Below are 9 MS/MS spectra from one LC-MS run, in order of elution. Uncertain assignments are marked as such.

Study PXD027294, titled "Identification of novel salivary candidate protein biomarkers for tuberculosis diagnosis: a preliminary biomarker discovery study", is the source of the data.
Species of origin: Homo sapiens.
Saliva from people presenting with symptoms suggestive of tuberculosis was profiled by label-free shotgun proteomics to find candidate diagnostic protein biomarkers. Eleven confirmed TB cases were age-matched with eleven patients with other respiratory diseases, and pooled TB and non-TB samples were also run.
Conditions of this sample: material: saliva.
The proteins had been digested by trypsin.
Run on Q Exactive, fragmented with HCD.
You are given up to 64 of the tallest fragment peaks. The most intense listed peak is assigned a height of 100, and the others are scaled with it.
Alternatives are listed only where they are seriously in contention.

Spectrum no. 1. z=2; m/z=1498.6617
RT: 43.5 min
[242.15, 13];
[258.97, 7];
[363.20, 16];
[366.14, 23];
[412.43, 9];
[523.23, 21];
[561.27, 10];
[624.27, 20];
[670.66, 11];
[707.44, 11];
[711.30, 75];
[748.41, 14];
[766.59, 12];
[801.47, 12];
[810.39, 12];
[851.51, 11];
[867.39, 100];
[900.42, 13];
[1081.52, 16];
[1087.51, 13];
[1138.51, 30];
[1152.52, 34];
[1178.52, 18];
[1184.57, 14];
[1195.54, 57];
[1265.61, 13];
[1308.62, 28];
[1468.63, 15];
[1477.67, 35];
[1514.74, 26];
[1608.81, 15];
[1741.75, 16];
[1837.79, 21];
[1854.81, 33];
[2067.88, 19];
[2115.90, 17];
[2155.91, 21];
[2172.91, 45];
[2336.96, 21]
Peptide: LQSSSASYGGGFGGGSC[Carbamidomethyl]QLGGGR[Deamidated]GVSTC[Carbamidomethyl]STR (confidence 40%)
Labelled peaks: b2 (242.15) | y3 (363.20) | y4 (523.23) | y5 (624.27) | y6 (711.30) | y8 (867.39) | y10 (1081.52) | y11 (1138.51) | y12-NH3 (1178.52) | y12 (1195.54) | y13 (1308.62) | y19-NH3 (1837.79) | y19 (1854.81) | y22 (2115.90) | y23-NH3 (2155.91) | y23 (2172.91)

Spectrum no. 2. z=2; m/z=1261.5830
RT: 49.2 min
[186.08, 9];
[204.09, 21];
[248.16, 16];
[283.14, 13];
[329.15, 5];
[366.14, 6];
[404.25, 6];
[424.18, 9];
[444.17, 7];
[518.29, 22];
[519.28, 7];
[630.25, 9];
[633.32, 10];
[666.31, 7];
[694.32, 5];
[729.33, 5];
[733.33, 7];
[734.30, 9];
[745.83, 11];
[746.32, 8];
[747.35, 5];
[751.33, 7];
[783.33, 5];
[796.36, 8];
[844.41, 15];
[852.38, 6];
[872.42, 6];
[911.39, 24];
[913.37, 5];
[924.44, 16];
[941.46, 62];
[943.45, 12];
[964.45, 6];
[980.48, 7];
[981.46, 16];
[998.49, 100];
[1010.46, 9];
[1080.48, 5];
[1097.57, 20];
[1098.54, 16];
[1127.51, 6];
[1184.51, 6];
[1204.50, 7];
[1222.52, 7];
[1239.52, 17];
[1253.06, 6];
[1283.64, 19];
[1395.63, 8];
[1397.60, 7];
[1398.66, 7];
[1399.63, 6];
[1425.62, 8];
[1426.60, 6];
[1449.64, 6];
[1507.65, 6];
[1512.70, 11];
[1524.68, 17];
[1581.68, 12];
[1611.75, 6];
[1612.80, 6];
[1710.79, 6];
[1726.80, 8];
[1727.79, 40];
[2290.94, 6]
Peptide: YFENGK[Carbamidomethyl]DVNDWVGPPNDNGVTK (confidence 65%); alternatively YFE[Carbamidomethyl]NGKDVNDWVGPPNDNGVTK (confidence 5%)
The doubt is over which residue is modified.
Labelled peaks, taking the likeliest candidate: y2 (248.16) | a2 (283.14) | DVN internal (329.15) | y4 (404.25) | PPND internal (424.18) | DVND internal (444.17) | y5 (518.29) | y6 (633.32) | y7 (747.35) | b6 (796.36) | y8 (844.41) | b7 (911.39) | y9-NH3 (924.44) | y9 (941.46) | y10-H2O (980.48) | y10-NH3 (981.46) | y10 (998.49) | b8 (1010.46) | y11 (1097.57) | b10 (1239.52) | precursor-NH3++ (1253.06) | y12 (1283.64) | a11 (1397.60) | y13 (1398.66) | b11 (1425.62) | b12-NH3 (1507.65) | y14 (1512.70) | b12 (1524.68) | b13 (1581.68) | y15 (1611.75) | y16 (1726.80)

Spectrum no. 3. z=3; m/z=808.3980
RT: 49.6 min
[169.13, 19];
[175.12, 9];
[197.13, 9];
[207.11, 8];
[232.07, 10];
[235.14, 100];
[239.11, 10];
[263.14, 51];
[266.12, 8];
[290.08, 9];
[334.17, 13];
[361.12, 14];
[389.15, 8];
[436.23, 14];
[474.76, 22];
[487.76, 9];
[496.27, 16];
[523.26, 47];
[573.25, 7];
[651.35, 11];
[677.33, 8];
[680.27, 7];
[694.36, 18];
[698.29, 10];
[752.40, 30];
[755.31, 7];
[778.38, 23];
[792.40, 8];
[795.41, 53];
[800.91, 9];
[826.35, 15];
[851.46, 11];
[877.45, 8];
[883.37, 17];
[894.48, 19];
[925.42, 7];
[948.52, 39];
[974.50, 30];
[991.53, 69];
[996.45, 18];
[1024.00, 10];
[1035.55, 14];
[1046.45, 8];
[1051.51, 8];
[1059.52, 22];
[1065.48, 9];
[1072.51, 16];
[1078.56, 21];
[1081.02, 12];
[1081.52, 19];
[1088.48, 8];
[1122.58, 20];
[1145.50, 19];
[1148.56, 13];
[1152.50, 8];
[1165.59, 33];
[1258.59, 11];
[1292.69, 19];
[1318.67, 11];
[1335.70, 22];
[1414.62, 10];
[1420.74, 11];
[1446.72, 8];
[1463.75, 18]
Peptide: VYAC[Carbamidomethyl]EVTHQGLSSPVTK[Carbamyl]SFNR (confidence 90%)
PTMs: carbamidomethylation on C4 and carbamylation on K17; Precursor error: +0.9 ppm; Share of listed intensity explained: 70%; Bonds covered: 15 of 20; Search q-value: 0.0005; Stretches of unproven order: V1-Y2, C4-T7, F19-N20
Labelled peaks: PV-CO internal (169.13) | y1 (175.12) | PV internal (197.13) | AC[Carbamidomethyl] internal (232.07) | a2 (235.14) | TH internal (239.11) | b2 (263.14) | HQ internal (266.12) | C[Carbamidomethyl]E internal (290.08) | b3 (334.17) | AC[Carbamidomethyl]E internal (361.12) | C[Carbamidomethyl]EV internal (389.15) | y3 (436.23) | y8-NH3++ (487.76) | y8++ (496.27) | y4 (523.26) | b10++ (573.25) | y5-NH3 (677.33) | y5 (694.36) | y6-NH3 (778.38) | y14-NH3++ (792.40) | y6 (795.41) | y14++ (800.91) | y7-NH3 (877.45) | y7 (894.48) | y8-NH3 (974.50) | y8 (991.53) | y19-NH3++ (1072.51) | y9 (1078.56) | y19++ (1081.02) | y19++ 13C (1081.52) | b9 (1088.48) | b10 (1145.50) | y10-NH3 (1148.56) | y10 (1165.59) | b11 (1258.59) | y12-NH3 (1318.67) | y12 (1335.70) | y13-NH3 (1446.72) | y13 (1463.75)

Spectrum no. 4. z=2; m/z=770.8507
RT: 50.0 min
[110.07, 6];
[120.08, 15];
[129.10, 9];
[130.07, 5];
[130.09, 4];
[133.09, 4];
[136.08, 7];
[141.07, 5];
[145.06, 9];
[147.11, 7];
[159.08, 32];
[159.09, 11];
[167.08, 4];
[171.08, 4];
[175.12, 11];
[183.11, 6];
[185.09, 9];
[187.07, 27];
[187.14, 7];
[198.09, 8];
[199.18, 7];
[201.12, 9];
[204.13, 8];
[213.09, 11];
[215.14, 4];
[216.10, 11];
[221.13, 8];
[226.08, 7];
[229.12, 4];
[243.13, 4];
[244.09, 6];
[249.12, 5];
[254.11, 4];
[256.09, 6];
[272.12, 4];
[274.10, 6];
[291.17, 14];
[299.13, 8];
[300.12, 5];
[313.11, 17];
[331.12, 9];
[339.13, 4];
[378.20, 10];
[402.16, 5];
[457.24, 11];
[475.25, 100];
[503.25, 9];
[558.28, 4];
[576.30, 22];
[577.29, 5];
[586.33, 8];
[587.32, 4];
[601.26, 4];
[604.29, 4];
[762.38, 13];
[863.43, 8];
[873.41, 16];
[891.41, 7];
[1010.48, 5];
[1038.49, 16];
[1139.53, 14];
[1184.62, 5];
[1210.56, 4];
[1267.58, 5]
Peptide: DASGATFT[Formyl]WTPSSGK (confidence 85%)
PTMs: formylation on T8; Precursor error: +1.7 ppm; Share of listed intensity explained: 71%; Bonds covered: 13 of 14; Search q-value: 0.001; Stretches of unproven order: D1-A2
Labelled peaks: immonium F (120.08) | y1-H2O (129.10) | y1-NH3 (130.09) | SG internal (145.06) | y1 (147.11) | a2 (159.08) | immonium W (159.09) | PS-H2O internal (167.08) | PS internal (185.09) | b2 (187.07) | ASG-H2O internal (198.09) | y2 (204.13) | ASG internal (216.10) | TF-CO internal (221.13) | TF internal (249.12) | PSS-H2O internal (254.11) | b3-H2O (256.09) | PSS internal (272.12) | b3 (274.10) | y3 (291.17) | b4-H2O (313.11) | b4 (331.12) | y4 (378.20) | b5 (402.16) | y5-H2O (457.24) | y5 (475.25) | y6-H2O (558.28) | y6 (576.30) | y7 (762.38) | y8-H2O (873.41) | y8 (891.41) | y9 (1038.49) | y10 (1139.53) | y11 (1210.56)

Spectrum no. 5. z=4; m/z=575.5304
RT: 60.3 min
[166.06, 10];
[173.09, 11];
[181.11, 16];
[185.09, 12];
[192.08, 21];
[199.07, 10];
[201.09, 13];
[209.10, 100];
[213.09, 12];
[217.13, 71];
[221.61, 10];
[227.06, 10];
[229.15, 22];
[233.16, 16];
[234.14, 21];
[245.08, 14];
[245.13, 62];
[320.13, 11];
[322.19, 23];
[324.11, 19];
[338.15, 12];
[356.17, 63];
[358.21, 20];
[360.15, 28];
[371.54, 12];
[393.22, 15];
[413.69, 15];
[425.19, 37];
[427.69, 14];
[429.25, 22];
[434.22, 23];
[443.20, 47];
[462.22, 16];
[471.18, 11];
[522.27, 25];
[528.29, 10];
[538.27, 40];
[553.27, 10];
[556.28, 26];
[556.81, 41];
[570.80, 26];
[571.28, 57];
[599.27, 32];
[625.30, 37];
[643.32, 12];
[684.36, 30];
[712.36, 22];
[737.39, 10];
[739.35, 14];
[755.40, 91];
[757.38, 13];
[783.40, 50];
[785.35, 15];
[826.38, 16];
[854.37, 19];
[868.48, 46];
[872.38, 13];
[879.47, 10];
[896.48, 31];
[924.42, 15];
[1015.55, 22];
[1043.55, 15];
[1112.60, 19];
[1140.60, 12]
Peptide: AHFSISNS[Formyl]AEDPFIAIHAESK (confidence 80%)
Labelled peaks: y3-H2O++ (173.09) | a2 (181.11) | DP-CO internal (185.09) | AE internal (201.09) | b2 (209.10) | DP internal (213.09) | PF-CO internal (217.13) | ED-H2O internal (227.06) | y2 (234.14) | ED internal (245.08) | PF internal (245.13) | HAE-H2O internal (320.13) | AIH internal (322.19) | HAE internal (338.15) | b3 (356.17) | PFI internal (358.21) | DPF internal (360.15) | y10+++ (371.54) | AIHA internal (393.22) | b4-H2O (425.19) | b8-H2O++ (427.69) | PFIA internal (429.25) | y4 (434.22) | b4 (443.20) | a5 (528.29) | b5-H2O (538.27) | y5-H2O (553.27) | b5 (556.28) | y10++ (556.81) | y5 (571.28) | b6-H2O (625.30) | b6 (643.32) | y6 (684.36) | y7-H2O (737.39) | b7-H2O (739.35) | y7 (755.40) | b8-H2O (854.37) | y8 (868.48) | b8 (872.38) | y9 (1015.55) | y10 (1112.60)

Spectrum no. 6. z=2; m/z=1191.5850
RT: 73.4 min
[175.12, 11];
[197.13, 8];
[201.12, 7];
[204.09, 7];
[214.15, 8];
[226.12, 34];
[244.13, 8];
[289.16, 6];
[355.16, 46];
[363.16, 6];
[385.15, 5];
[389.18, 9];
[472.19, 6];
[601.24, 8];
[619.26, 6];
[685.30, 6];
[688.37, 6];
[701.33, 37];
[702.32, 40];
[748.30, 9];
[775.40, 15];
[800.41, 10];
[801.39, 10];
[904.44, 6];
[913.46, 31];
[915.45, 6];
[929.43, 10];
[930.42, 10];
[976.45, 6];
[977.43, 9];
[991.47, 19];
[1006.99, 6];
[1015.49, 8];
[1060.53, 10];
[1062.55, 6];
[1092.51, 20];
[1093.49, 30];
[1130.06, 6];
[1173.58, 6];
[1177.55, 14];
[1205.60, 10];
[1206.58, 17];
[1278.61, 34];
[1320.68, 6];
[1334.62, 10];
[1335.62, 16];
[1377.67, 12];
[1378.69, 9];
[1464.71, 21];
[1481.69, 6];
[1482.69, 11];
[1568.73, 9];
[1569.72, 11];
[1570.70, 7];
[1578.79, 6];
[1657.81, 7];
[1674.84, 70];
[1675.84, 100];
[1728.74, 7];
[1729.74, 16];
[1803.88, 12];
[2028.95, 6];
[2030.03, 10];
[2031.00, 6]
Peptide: no reliable match

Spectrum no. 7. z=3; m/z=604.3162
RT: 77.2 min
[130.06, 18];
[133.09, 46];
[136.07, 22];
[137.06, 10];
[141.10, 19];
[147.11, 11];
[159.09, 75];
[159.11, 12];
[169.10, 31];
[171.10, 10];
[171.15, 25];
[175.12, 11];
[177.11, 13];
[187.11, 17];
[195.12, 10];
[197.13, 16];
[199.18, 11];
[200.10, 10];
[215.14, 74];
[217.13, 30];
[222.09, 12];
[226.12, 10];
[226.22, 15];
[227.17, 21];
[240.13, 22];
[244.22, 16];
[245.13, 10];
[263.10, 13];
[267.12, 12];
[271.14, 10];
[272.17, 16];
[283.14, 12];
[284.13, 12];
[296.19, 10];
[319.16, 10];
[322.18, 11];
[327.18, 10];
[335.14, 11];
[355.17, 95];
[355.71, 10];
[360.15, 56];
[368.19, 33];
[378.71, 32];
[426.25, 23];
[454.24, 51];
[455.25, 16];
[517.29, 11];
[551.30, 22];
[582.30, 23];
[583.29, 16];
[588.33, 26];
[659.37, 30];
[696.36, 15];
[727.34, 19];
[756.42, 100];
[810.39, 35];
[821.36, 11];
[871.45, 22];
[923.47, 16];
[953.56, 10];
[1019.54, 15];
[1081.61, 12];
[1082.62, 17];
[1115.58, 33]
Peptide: EIPAWVPFDPAAQIT[Formyl]K (confidence 85%)
PTMs: formylation on T15; Precursor error: -1.9 ppm; Share of listed intensity explained: 51%; Bonds covered: 8 of 15; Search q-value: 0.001; Stretches of unproven order: E1-V6, P7-F8, I14-T15
Labelled peaks: y1 (147.11) | immonium W (159.09) | y3++ (195.12) | a2 (215.14) | PAA internal (240.13) | AAQ internal (271.14) | b3-H2O (322.18) | PAW internal (355.17) | PFD internal (360.15) | PAAQ internal (368.19) | y7++ (378.71) | PAWV internal (454.24) | y4 (517.29) | PAWVP internal (551.30) | y5 (588.33) | y6 (659.37) | b6 (696.36) | y7 (756.42) | y8 (871.45) | y10 (1115.58)

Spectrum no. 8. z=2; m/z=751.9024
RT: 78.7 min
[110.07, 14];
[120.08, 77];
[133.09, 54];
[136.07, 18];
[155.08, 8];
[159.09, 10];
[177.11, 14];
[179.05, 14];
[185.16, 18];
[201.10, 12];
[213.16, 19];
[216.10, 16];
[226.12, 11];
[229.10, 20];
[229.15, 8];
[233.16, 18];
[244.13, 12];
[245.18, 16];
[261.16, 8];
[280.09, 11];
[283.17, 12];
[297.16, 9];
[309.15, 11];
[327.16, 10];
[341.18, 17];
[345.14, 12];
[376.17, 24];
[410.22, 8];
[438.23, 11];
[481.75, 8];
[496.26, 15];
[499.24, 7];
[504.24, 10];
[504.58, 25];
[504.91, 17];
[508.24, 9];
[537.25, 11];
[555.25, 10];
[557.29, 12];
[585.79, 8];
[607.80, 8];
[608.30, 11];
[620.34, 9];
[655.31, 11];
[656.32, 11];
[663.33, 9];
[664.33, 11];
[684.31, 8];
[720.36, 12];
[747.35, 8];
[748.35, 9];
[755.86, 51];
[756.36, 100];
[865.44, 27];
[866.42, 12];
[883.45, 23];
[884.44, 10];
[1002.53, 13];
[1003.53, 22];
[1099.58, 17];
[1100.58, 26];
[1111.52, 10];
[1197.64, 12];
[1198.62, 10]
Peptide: IVSQEPAGTPMFLL (confidence 70%)
Labelled peaks: immonium F (120.08) | a2 (185.16) | b2 (213.16) | PAG internal (226.12) | y2 (245.18) | PAGT internal (327.16) | SQE internal (345.14) | PMF internal (376.17) | b5 (557.29) | y5 (620.34) | b9-H2O (865.44) | b9-NH3 (866.42) | b9 (883.45) | b11 (1111.52)

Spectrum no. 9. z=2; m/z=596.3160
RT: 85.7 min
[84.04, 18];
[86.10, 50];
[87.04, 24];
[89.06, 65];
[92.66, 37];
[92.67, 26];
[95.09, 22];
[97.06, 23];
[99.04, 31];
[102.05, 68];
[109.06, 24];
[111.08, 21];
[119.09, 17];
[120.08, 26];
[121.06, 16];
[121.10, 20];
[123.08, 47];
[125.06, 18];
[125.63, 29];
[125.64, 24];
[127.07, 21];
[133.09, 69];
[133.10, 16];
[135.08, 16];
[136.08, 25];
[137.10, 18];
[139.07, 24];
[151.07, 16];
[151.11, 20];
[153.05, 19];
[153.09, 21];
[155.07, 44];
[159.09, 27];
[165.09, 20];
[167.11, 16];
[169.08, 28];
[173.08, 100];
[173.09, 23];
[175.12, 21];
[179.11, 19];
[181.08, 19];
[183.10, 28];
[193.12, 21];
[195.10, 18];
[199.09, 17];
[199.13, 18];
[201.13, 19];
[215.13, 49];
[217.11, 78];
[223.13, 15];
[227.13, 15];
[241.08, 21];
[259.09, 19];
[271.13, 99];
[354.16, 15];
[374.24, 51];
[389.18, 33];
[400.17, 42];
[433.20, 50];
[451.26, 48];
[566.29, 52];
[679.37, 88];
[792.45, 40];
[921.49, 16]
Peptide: [Formyl]-IEEILDYLR (confidence 85%)
PTMs: formylation on the N-terminus; Precursor error: -0.7 ppm; Share of listed intensity explained: 28%; Bonds covered: 6 of 8; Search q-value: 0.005; Stretches of unproven order: I1-E2, Y7-L8
Labelled peaks: immonium E-H2O (84.04) | immonium L/I (86.10) | immonium E (102.05) | immonium Y (136.08) | y1 (175.12) | b2 (271.13) | b3 (400.17) | y3 (451.26) | y4 (566.29) | y5 (679.37) | y6 (792.45) | y7 (921.49)